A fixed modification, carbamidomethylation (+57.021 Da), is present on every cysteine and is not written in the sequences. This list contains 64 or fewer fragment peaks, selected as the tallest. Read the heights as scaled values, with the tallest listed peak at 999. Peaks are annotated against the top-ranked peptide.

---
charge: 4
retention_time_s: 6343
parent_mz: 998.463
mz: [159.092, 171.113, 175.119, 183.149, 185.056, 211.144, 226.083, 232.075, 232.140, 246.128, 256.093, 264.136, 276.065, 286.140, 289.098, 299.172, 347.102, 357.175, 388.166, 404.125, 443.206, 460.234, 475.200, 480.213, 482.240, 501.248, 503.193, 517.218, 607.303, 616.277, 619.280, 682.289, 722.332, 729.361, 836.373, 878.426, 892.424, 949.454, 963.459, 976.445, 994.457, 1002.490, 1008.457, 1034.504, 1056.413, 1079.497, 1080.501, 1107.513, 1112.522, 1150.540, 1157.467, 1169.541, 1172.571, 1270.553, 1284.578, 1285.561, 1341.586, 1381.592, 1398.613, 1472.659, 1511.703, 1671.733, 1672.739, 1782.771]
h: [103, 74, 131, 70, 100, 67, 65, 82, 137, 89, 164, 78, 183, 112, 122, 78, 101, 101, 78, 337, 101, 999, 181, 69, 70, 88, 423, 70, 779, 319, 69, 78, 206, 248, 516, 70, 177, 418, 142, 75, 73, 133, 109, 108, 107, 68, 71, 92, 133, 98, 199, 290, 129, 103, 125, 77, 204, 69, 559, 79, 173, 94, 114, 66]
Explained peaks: internal-VA 171.113, y1 175.119, internal-CA 232.075, y2 232.140, b2 276.065, internal-LDG 286.140, internal-QC 289.098, internal-QVA 299.172, b3 347.102, internal-ALDG 357.175, internal-CAGV 388.166, b4 404.125, y4-17 443.206, y4 460.234, a5 475.200, b5 503.193, y5 607.303, b6 616.277, y6 722.332, b7 729.361, y7 836.373, b8 892.424, y8 949.454, b9 963.459, y18-18^2 976.445, b10 1034.504, y9 1112.522, y10 1169.541, y11 1284.578, y12 1341.586, y13-17 1381.592, y13 1398.613, y14 1511.703, y15 1671.733, y15+i 1672.739, y16-17 1782.771
Rank 1: DCAGVILYAAECATQVALDGIQCLGGN[Deamidated]GYINDFPMGR [confident, 98%]
Modified residues: deamidation on N27 | Chemical formula: C170H264N46O57S4 | Calculated mass: 3989.8056 Da | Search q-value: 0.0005 | Taxon: Mus musculus | Precursor neutral mass: 3989.823 Da | Residues whose order the peaks leave open: D1-C2, E11-Q22, P34-M35

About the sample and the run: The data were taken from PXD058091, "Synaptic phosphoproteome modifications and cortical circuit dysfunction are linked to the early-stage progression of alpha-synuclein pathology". In terms of species, the sample is from Mus musculus. The proteins were cleaved with trypsin. Note that the data were acquired on Orbitrap Fusion Lumos with HCD fragmentation.